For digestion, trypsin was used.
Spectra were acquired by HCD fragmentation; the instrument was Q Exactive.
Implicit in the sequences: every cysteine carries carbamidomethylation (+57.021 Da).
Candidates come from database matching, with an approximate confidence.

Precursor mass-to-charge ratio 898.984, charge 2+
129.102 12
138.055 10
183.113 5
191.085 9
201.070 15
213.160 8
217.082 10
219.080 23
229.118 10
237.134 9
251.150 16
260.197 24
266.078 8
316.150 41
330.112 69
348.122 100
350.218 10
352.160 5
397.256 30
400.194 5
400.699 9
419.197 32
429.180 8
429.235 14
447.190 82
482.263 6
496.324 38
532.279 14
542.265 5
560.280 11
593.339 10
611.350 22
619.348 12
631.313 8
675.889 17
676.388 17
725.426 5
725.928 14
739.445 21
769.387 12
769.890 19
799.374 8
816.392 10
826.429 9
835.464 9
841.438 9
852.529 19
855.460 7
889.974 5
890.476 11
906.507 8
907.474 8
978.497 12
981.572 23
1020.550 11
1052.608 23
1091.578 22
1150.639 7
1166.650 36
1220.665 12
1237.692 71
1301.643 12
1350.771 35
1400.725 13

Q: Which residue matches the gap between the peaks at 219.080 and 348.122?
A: Gap: 129.042 | Match: glutamate (E) | Residue mass: 129.043

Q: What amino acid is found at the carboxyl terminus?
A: It is lysine (K).

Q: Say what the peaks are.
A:
260.197,y2 +IK
397.256,y3 +H
496.324,y4 +V
611.350,y5 +D
739.445,y6 +K
852.529,y7 +I
981.572,y8 +E
1052.608,y9 +A
1166.650,y10 +N
1237.692,y11 +A
619.348,y11++
1350.771,y12 +I
675.889,y12++
725.426,y13++ +V
219.080,b2 +MS
348.122,b3 +E
447.190,b4 +V
560.280,b5 +I
631.313,b6 +A
816.392,b8 +NA
1301.643,b12
769.387,b14++ +VH
129.102,y1-H2O
593.339,y5-H2O
1220.665,y11-NH3
201.070,b2-H2O
330.112,b3-H2O
429.180,b4-H2O
542.265,b5-H2O
191.085,a2
419.197,a4
532.279,a5
889.974,parent-H2O++
890.476,parent-NH3++
213.160,internal VI
217.082,internal SE
229.118,internal EV
237.134,internal VH
251.150,internal HI
316.150,internal SEV
350.218,internal VHI
352.160,internal DVH
429.235,internal SEVI
676.388,y12++ isotope
769.890,b14++ isotope

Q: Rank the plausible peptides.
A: MSEVIANAEIKDVHIK
Chance of being right: 99%

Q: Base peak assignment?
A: The ion b3 gives the peak at m/z 348.122; it corresponds to the first 3 residues (MSE), charge 1+.